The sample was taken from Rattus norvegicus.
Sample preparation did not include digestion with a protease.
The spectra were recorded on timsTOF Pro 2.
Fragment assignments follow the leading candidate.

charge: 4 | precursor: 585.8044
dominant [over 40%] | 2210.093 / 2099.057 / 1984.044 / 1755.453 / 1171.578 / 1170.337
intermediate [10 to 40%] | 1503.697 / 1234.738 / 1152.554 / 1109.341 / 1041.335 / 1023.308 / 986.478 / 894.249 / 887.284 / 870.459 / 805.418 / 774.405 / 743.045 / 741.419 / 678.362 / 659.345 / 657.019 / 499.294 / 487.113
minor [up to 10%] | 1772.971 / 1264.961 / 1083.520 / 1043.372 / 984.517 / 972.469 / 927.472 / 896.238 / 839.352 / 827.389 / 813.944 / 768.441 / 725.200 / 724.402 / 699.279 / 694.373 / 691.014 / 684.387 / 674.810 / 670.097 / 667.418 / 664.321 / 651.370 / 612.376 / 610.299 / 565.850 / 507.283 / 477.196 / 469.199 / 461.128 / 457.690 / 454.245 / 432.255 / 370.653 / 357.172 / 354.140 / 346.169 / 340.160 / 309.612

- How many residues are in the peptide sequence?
  Peptide length = 20 residues.

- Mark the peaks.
  499.294 y(5), 612.376 y(6) +L, 741.419 y(7) +E, 870.459 y(8) +E, 694.373 y(12)(2+), 1984.044 y(17), 2099.057 y(18) +D, 743.045 y(19)(3+) +Q, 357.172 b(3) +LQD, 724.402 y(7)-NH3, 2210.093 y(19)-NH3

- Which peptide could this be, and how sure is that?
  LQDPDVREFLEKEELPRAVG, probability 99%

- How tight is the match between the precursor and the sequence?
  Error in ppm: -10.1 (calculated m/z 585.8103).

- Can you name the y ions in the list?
  y5, y6, y7, y8, y12, y17, y18 and y19.

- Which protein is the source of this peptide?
  Sorting nexin-1 (Snx1, Q99N27), residues 256 to 275.

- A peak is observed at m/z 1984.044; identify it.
  The peak at m/z 1984.044 is y(17): the last 17 residues (PDVREFLEKEELPRAVG), charge 1+.